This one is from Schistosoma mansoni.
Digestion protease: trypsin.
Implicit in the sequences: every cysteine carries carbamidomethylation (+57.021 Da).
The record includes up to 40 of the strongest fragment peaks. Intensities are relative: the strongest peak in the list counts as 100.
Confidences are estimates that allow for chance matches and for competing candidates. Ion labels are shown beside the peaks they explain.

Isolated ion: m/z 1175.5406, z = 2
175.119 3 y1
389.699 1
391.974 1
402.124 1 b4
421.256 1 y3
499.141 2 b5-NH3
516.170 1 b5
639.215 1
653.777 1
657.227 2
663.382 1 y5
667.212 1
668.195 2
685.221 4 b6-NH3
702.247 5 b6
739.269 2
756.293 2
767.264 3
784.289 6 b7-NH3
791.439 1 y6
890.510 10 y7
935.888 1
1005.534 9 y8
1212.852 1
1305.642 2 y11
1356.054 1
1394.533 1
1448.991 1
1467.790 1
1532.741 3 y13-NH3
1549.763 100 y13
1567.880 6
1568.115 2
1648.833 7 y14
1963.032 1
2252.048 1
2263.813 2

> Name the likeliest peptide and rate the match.
1) DDNGNWVPFNADDVQLEFVR (firm, 99%)